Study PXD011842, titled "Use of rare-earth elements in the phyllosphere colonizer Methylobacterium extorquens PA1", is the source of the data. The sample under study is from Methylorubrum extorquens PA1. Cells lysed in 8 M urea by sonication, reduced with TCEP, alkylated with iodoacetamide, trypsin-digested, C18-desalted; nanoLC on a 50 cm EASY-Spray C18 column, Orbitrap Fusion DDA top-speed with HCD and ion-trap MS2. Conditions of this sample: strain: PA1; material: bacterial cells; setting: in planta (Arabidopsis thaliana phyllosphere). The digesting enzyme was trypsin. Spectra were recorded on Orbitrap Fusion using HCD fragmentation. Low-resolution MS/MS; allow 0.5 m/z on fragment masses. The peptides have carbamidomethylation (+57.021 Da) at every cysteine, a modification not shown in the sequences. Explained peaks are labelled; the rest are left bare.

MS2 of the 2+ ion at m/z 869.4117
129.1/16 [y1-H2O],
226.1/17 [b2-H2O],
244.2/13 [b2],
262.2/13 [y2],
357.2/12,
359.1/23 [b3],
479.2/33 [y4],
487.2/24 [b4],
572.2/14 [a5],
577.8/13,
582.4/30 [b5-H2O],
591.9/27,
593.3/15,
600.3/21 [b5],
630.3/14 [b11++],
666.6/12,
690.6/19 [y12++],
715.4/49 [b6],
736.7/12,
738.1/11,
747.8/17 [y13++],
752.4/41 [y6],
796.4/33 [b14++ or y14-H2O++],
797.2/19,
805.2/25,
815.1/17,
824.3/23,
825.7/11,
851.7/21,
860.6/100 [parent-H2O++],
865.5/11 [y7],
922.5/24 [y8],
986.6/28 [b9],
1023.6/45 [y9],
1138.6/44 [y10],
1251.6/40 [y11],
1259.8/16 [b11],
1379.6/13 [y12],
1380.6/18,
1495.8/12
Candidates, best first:
#1 KDDKIDTGICIGCDK [99%]
Chemical formula: C70H120N20O27S2; Monoisotopic mass: 1736.8073 Da; Intensity explained: 74%; Bond coverage: 10 of 14; Order not shown by the fragments: K1-D2, C10-I11, G12-C13, D14-K15